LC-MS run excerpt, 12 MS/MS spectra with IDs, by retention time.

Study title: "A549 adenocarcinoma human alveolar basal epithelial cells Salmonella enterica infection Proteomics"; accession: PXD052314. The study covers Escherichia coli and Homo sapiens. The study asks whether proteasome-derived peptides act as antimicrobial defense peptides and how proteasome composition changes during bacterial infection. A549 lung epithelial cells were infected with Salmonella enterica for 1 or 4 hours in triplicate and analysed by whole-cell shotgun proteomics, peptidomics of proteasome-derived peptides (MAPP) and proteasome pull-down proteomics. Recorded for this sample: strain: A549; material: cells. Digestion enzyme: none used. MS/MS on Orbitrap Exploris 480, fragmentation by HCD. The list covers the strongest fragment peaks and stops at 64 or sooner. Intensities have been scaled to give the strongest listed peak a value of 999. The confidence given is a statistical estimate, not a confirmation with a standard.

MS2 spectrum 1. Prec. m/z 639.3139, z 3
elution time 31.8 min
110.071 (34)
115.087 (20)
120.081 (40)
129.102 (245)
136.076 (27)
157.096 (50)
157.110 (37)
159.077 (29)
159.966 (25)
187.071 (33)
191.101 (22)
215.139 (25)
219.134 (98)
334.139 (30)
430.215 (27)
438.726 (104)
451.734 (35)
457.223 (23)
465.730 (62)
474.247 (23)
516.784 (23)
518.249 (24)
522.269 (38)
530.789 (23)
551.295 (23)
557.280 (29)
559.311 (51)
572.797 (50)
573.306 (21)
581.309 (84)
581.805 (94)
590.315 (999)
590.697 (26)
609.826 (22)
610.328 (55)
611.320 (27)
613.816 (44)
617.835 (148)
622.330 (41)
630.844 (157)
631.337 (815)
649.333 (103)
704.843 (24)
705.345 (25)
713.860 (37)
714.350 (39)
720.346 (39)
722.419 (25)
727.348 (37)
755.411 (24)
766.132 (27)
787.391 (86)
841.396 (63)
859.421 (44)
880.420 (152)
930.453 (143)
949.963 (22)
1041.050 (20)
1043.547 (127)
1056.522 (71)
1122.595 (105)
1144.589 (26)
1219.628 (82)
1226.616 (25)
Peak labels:
Imm-H: 110.071
Imm-F: 120.081
a2: 129.102
b2: 157.096
int GEF: 334.139
y11++: 613.816
y12++: 649.333
y13-H2O++: 704.843
y13-NH3++: 705.345
y13++: 713.860
y6: 727.348
y14++: 787.391
y7: 841.396
y16++: 880.420
y9: 1056.522
y11: 1226.616
Candidates:
- GVGEFEAGISKNGQTREH: 0.90
Molecular formula: C80H126N26O29
Looks chimeric with: RGSQQYRALTV [z=2] - y2 219.134, b5 557.280, b6 720.346, y6 722.419, y10 1122.595

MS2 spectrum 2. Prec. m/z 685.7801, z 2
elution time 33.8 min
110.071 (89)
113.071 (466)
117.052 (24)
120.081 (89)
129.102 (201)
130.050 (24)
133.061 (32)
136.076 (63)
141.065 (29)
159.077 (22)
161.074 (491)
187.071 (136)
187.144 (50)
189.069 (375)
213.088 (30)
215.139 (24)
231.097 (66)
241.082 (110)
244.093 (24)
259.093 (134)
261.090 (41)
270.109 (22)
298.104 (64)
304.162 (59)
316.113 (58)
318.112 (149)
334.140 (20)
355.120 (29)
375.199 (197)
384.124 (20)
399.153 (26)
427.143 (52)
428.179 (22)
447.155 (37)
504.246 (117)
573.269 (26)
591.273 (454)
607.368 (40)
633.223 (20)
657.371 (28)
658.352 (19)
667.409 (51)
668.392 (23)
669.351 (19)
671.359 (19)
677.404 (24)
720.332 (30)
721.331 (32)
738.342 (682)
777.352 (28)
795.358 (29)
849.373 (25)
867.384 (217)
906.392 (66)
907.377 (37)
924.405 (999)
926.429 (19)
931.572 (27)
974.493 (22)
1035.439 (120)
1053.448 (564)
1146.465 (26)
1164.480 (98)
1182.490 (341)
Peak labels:
Imm-F: 120.081
y1-H2O: 130.050
int EG-CO: 159.077
a2: 161.074
int EG: 187.071
b2: 189.069
int EE-CO: 231.097
int EE-H2O: 241.082
int EE: 259.093
int ME: 261.090
int EEG-H2O: 298.104
y2: 304.162
int EEG: 316.113
b3: 318.112
int GEF: 334.140
y3: 375.199
b4: 447.155
y4: 504.246
y5-H2O: 573.269
y5: 591.273
b6: 633.223
y6-H2O: 720.332
y6: 738.342
y7-H2O: 849.373
y7: 867.384
y8-H2O: 906.392
y8-NH3: 907.377
y8: 924.405
y9-H2O: 1035.439
y9: 1053.448
y10-H2O: 1164.480
y10: 1182.490
Candidates:
- GMEEGEFSEARE: 0.99
Molecular formula: C55H83N15O24S

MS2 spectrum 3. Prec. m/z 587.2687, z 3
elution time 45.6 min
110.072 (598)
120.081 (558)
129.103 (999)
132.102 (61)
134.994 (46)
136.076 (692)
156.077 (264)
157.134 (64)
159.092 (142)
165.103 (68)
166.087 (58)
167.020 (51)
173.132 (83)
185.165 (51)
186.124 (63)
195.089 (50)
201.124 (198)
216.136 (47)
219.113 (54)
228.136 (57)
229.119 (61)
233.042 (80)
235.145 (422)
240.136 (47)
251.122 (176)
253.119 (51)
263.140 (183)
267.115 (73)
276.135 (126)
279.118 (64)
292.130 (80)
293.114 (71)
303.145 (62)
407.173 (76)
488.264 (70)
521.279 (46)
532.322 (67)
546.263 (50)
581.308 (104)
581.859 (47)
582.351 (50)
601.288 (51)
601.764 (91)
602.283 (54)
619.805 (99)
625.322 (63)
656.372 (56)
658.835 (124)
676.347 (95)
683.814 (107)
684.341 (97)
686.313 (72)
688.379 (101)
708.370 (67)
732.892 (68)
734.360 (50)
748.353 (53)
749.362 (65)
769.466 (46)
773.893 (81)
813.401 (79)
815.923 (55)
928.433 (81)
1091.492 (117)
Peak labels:
Imm-H: 110.072
Imm-F: 120.081
Imm-Y: 136.076
y1: 156.077
int GK: 186.124
int HG: 195.089
a2: 235.145
int MF-CO: 251.122
b2: 263.140
int FQ: 276.135
int MF: 279.118
int QY: 292.130
y2: 303.145
int MFQ: 407.173
y4: 488.264
y10-NH3++: 601.764
y5: 625.322
y11++: 683.814
y7: 813.401
y8: 928.433
y9: 1091.492
Candidates:
- VYMFQYDSTHGKFH: 0.99
Molecular formula: C82H110N20O22S

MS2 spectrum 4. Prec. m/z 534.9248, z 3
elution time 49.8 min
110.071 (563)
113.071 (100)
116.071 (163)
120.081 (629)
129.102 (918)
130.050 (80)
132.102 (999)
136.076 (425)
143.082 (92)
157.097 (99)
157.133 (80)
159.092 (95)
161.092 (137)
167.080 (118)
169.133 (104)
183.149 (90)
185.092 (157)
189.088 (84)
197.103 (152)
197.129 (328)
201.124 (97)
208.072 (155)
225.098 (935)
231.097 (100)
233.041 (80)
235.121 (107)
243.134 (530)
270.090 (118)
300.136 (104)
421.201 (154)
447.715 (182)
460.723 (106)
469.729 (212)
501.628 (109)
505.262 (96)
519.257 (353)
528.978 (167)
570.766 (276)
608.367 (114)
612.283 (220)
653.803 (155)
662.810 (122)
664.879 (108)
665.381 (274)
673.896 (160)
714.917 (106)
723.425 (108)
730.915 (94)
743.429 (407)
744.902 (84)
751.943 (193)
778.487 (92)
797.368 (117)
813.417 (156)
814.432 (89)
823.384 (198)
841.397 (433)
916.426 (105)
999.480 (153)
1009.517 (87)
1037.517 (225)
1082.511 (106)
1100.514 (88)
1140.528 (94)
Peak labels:
Imm-H: 110.071
Imm-F: 120.081
y1: 132.102
int PV-CO: 169.133
a2: 197.103
int PV: 197.129
b2: 225.098
int TE: 231.097
int HP: 235.121
y2-H2O: 243.134
int PVC: 300.136
b7++: 421.201
b8-H2O++: 460.723
b8++: 469.729
b9++: 519.257
b10++: 570.766
b11-H2O++: 612.283
b12-H2O++: 662.810
b7-H2O: 823.384
b7: 841.397
a9: 1009.517
b9: 1037.517
b10: 1140.528
Candidates:
- SHPRDFTPVCTTEL: 0.90
Molecular formula: C69H107N19O23S

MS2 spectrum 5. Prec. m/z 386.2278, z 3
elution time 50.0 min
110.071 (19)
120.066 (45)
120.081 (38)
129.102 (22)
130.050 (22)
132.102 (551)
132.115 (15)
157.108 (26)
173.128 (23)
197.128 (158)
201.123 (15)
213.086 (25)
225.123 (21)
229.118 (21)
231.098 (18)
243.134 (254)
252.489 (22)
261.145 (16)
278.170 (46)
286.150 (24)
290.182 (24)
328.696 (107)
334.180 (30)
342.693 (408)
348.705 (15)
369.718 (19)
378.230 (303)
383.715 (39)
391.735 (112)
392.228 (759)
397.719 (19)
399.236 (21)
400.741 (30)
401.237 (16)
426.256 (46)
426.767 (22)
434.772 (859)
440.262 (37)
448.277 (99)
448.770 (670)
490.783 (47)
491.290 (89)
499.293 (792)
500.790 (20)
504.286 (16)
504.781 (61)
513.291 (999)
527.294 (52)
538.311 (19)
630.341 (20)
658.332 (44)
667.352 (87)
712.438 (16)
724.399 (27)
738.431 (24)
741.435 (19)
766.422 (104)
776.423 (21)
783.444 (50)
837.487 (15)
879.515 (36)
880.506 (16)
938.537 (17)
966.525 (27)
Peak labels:
y1: 132.102
int EV-CO: 201.123
int EV: 229.118
y2-H2O: 243.134
y2: 261.145
b4++: 278.170
b2: 286.150
b5-NH3++: 334.180
b5++: 342.693
b6-NH3++: 383.715
b6++: 392.228
b3: 399.236
b7-NH3++: 440.262
b7++: 448.770
y8++: 500.790
b8-H2O++: 504.286
b8-NH3++: 504.781
b8++: 513.291
b4-NH3: 538.311
b5-NH3: 667.352
b6-NH3: 766.422
b6: 783.444
b7-NH3: 879.515
Candidates:
- RELREVIEL: 0.99
Molecular formula: C50H89N15O16

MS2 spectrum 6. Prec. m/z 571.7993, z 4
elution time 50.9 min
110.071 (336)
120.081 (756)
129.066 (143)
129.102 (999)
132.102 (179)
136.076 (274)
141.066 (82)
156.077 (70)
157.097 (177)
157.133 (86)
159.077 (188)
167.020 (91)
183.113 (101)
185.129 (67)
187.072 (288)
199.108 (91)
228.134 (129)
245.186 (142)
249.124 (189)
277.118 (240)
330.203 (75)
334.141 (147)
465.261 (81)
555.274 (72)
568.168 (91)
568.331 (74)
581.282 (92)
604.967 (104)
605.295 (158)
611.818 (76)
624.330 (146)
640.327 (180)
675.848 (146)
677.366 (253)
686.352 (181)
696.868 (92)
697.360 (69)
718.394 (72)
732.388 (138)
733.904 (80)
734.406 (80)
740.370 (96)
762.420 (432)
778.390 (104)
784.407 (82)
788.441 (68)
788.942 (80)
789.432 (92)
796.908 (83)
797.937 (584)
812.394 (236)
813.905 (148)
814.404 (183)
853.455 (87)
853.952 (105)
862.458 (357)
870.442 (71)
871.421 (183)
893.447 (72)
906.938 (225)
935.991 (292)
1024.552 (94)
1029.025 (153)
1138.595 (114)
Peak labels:
Imm-H: 110.071
Imm-F: 120.081
b2: 129.066
int GV-CO: 129.102
y1: 132.102
int GV: 157.097
int AL-CO: 157.133
int GE-CO: 159.077
int AL: 185.129
int GE: 187.072
b3: 228.134
y2: 245.186
int EF-CO: 249.124
int EF: 277.118
int GEF: 334.141
y17+++: 624.330
y12++: 677.366
y19+++: 686.352
y13++: 733.904
y13++ isotope: 734.406
y14++: 762.420
y15++: 797.937
y16-H2O++: 853.455
y16-NH3++: 853.952
y16++: 862.458
y17++: 935.991
y9: 1024.552
y19++: 1029.025
y10: 1138.595
Candidates:
- AGVGEFEAGISKNGQTREHALL: 0.99
Molecular formula: C98H158N30O33

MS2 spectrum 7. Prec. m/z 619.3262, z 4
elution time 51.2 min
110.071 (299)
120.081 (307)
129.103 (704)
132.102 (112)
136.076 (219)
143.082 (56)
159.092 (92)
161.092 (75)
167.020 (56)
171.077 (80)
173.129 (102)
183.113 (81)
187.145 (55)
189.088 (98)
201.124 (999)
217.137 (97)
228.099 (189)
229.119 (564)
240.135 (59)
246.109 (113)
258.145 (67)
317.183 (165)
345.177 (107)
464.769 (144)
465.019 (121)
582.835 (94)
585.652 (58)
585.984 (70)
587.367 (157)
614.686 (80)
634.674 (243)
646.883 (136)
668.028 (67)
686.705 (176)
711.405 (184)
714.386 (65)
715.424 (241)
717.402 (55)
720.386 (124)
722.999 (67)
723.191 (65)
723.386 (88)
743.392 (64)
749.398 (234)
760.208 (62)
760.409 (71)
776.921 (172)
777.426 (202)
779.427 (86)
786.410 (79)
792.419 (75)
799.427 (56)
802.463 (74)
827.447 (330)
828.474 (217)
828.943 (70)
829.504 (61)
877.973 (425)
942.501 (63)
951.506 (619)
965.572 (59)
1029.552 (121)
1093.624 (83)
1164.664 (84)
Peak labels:
Imm-H: 110.071
Imm-F: 120.081
int ST-CO: 161.092
int ST-H2O: 171.077
int ST: 189.088
a2: 201.124
int STG-H2O: 228.099
b2: 229.119
int EK-H2O: 240.135
int STG: 246.109
int EK: 258.145
int STGV: 345.177
y12++: 582.835
y17+++: 585.652
y17+++ isotope: 585.984
y6: 587.367
y18+++: 634.674
y13++: 646.883
y20+++: 686.705
y14++: 711.405
y7: 715.424
y21+++: 720.386
y22+++: 749.398
y15++: 776.921
y15++ isotope: 777.426
b23+++: 786.410
y23+++: 792.419
y16++: 827.447
y17++: 877.973
y18-H2O++: 942.501
y18++: 951.506
y9: 965.572
y20++: 1029.552
y11: 1093.624
y12: 1164.664
Candidates:
- VESTGVFTTMEKAGAHLQGGAKRV: 0.99
Molecular formula: C106H176N32O34S

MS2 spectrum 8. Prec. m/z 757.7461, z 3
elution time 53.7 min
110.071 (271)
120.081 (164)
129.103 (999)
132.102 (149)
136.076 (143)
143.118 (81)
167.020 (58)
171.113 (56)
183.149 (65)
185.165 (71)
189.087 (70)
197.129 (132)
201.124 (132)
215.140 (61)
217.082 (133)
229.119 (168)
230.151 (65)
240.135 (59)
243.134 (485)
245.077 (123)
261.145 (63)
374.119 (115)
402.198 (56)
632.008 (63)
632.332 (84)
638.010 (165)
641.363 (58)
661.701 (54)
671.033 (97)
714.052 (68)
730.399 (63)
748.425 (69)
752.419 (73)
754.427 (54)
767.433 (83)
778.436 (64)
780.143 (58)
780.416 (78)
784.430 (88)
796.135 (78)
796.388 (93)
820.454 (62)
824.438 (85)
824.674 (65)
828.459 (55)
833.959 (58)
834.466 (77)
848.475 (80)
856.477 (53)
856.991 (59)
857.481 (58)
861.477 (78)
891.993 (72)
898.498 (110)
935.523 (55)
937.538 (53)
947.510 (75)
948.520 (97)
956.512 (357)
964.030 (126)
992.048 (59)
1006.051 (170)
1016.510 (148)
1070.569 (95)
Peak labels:
y1: 132.102
a2: 189.087
b2: 217.082
y2-H2O: 243.134
y2: 261.145
b4: 402.198
b12++: 641.363
b17++: 856.477
b18++: 891.993
y18++: 935.523
b19-H2O++: 947.510
b19++: 956.512
y19++: 964.030
b20++: 1006.051
b21++: 1070.569
Candidates:
- DTKGPEIRTGLIKGSGTAEVEL: 0.90
Molecular formula: C97H167N27O35

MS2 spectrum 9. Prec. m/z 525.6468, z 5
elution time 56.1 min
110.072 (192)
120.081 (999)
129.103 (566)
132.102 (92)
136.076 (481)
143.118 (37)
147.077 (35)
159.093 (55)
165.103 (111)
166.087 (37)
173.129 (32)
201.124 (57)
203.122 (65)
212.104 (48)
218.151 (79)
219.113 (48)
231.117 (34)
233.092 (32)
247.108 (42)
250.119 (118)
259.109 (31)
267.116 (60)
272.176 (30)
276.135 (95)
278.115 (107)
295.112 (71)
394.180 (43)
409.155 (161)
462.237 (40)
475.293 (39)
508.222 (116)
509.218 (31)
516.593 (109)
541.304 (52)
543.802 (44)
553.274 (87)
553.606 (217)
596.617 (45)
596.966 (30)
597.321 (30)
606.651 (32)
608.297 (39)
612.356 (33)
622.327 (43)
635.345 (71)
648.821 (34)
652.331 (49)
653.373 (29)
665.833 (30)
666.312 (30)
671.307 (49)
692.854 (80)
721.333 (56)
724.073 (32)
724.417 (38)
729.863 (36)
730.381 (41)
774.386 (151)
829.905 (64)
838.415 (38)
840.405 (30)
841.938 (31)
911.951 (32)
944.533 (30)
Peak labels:
Imm-H: 110.072
Imm-F: 120.081
Imm-Y: 136.076
y2-NH3: 201.124
int MV-CO: 203.122
y2: 218.151
int MV: 231.117
a2: 250.119
int YM-CO: 267.116
int FQ: 276.135
b2: 278.115
int YM: 295.112
int YMV: 394.180
b3: 409.155
y13+++: 462.237
y5: 475.293
b4: 508.222
y14+++: 516.593
y10++: 541.304
y16+++: 608.297
y6: 612.356
y12++: 635.345
y13++: 692.854
y14++: 774.386
y15-NH3++: 829.905
y15++: 838.415
y16++: 911.951
y9: 944.533
Candidates:
- NYMVYMFQYDSTHGKFHGTVKA: 0.99
Molecular formula: C120H170N30O33S2

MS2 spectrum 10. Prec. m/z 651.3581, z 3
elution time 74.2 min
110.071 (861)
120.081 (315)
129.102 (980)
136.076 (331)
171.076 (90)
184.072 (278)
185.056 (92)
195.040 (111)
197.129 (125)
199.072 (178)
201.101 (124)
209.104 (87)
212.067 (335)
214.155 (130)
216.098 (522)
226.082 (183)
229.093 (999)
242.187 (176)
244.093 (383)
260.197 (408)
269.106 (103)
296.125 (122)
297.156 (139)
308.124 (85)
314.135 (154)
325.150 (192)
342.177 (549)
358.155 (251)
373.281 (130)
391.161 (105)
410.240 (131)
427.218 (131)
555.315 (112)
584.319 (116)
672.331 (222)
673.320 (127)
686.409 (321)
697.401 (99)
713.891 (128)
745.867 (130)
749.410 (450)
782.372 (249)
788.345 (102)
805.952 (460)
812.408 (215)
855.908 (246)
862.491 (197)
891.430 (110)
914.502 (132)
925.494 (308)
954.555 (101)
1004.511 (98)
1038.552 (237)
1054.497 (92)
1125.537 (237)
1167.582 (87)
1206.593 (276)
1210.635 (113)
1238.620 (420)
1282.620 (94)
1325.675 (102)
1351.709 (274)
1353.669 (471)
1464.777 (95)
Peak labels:
a2: 201.101
b2-NH3: 212.067
b2: 229.093
y2-H2O: 242.187
y2: 260.197
int PSE-H2O: 296.125
int PSE: 314.135
b3-NH3: 325.150
b3: 342.177
y3: 373.281
int PSEL: 427.218
int PSELK: 555.315
y6: 686.409
y13++: 713.891
y14++: 749.410
y15++: 805.952
y16++: 862.491
y8: 914.502
Candidates:
- NNLLAGLRGEPMPSELKL: 0.90
Molecular formula: C85H146N24O26S
Looks chimeric with: NEFGYSNRVVDLMAHMA [z=3] - b2 244.093, y3 358.155, b3 391.161, y6 673.320, y7 788.345

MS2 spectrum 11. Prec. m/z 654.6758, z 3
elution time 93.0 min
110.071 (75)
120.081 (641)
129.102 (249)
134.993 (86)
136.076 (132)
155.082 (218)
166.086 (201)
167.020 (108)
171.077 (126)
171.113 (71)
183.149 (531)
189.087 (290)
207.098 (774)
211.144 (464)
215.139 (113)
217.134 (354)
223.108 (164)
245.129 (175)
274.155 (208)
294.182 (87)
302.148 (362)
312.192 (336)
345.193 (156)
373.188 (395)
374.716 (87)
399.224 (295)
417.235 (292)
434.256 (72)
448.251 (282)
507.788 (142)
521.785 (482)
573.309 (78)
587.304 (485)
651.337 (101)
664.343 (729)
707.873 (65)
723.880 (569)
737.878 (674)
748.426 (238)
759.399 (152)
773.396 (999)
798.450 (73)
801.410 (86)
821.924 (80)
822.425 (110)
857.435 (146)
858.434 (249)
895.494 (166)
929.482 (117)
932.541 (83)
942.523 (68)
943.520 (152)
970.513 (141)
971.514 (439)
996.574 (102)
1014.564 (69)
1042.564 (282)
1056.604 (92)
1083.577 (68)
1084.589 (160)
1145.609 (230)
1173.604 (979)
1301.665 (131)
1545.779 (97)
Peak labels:
Imm-H: 110.071
Imm-F: 120.081
int PG: 155.082
int PL-CO: 183.149
y2-H2O: 189.087
y2: 207.098
int PL: 211.144
int LT: 215.139
a2: 217.134
b2: 245.129
int PLT-H2O: 294.182
int PGF: 302.148
int PLT: 312.192
int PGFA: 373.188
b6++: 374.716
y4-H2O: 399.224
y4: 417.235
b7++: 448.251
b8++: 521.785
b9++: 587.304
b11++: 664.343
b12++: 737.878
b6: 748.426
b13++: 773.396
b14++: 821.924
b14++ isotope: 822.425
b7: 895.494
a8: 1014.564
b8: 1042.564
a9: 1145.609
b9: 1173.604
b13: 1545.779
Candidates:
- PFPRLHFFMPGFAPLTS: 0.99
Molecular formula: C97H136N22O20S

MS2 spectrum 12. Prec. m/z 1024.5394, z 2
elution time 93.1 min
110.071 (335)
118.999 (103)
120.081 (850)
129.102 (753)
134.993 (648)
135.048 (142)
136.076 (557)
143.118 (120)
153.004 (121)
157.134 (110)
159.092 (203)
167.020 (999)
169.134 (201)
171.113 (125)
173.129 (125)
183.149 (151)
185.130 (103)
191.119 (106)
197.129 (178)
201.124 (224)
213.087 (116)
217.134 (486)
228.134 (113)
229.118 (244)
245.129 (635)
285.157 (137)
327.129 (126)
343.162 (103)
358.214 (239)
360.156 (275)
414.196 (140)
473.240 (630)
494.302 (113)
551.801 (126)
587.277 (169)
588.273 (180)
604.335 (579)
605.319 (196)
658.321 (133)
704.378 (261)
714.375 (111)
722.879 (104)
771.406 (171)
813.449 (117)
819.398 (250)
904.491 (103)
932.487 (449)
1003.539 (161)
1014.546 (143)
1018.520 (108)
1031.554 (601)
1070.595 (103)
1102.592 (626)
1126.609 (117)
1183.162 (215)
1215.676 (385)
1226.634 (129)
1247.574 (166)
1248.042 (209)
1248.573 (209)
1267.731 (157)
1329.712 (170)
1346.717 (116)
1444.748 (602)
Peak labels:
Imm-F: 120.081
a2: 191.119
y2-H2O: 229.118
int NDP: 327.129
int IND: 343.162
int PFI: 358.214
int DPF: 360.156
int AIND: 414.196
int DPFI: 473.240
b11++: 551.801
b6-NH3: 588.273
y5: 604.335
b7: 704.378
b14++: 722.879
b15++: 771.406
b8: 819.398
a9: 904.491
b9: 932.487
b10: 1031.554
b11: 1102.592
b12: 1215.676
b13: 1329.712
b14: 1444.748
Candidates:
- AFNSGKVDIVAINDPFIDL: 0.99
Molecular formula: C94H146N22O29